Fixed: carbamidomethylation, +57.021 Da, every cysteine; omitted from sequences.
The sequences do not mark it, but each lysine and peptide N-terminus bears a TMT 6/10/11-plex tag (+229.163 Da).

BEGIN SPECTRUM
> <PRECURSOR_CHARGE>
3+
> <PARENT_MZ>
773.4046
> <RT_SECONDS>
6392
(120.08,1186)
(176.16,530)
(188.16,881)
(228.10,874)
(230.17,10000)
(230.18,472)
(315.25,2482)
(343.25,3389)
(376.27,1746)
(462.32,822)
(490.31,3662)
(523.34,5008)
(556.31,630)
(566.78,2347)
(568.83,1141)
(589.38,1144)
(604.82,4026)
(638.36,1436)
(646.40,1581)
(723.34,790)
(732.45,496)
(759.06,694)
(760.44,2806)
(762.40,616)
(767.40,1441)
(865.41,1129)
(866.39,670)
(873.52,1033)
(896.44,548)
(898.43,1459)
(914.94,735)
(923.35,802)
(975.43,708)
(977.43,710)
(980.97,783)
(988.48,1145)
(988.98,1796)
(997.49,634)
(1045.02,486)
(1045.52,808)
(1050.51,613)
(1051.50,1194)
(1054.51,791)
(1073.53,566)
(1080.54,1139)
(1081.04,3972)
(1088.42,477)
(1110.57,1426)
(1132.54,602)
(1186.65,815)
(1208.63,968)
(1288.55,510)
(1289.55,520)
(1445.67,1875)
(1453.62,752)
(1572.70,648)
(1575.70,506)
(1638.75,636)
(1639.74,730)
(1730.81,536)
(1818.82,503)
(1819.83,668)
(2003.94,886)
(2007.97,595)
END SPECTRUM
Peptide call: LFVGNLPTDITEEDFK plus a sodium ion in place of a proton (+21.982 Da), site not determined
Reliability: very likely, 90%
Fragment annotation:
376.27  y(1)
523.34  y(2)
638.36  y(3)
896.44  y(5)
997.49  y(6)
1110.57  y(7)
1445.67  y(10)
723.34  y(10)++
865.41  y(13)++
914.94  y(14)++
988.48  y(15)++
343.25  b(1)
490.31  b(2)
589.38  b(3)
646.40  b(4)
760.44  b(5)
873.52  b(6)
1208.63  b(9)
315.25  a(1)
462.32  a(2)
732.45  a(5)
767.40  precursor-H2O+++
120.08  immonium F
230.17  cleaved tag
988.98  y(15)++ isotope

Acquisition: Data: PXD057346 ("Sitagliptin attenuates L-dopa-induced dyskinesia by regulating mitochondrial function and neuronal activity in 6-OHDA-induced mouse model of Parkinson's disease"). Source organism: Mus musculus. The sample: run type: fraction series; material: striatum; mixed conditions: vehicle + L-dopa and sitagliptin + L-dopa; fraction: fraction 03. Digestion was done with trypsin. Recorded with HCD fragmentation (instrument: Orbitrap Exploris 240).